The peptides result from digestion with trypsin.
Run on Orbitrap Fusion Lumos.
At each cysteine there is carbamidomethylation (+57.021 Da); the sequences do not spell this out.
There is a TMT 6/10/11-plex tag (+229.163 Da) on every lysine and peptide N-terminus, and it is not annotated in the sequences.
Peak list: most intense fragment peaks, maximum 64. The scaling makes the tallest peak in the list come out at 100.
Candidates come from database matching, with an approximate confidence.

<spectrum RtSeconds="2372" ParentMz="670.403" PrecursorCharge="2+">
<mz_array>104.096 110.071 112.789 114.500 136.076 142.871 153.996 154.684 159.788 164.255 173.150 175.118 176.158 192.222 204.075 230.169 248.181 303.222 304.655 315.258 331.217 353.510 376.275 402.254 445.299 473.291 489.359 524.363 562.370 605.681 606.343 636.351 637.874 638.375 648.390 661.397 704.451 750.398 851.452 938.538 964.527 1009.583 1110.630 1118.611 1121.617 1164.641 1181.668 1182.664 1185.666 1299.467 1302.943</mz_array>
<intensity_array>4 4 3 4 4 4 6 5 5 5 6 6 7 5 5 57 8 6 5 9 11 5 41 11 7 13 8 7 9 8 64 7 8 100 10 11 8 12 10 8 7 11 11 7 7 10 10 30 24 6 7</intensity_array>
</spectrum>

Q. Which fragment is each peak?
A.
* 136.08 = Imm-Y
* 230.17 = intact tag
* 303.22 = a(1)
* 331.22 = b(1)
* 376.28 = y(1)
* 402.25 = b(2)
* 445.30 = a(3)
* 473.29 = b(3)
* 489.36 = y(2)
* 636.35 = b(4)
* 661.40 = parent-H2O^2
* 704.45 = y(4)
* 750.40 = b(5)
* 851.45 = b(6)
* 964.53 = b(7)
* 1009.58 = y(7)

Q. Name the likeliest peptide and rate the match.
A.
* TAAYNTLK [0.99]

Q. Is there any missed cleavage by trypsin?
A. The peptide contains none.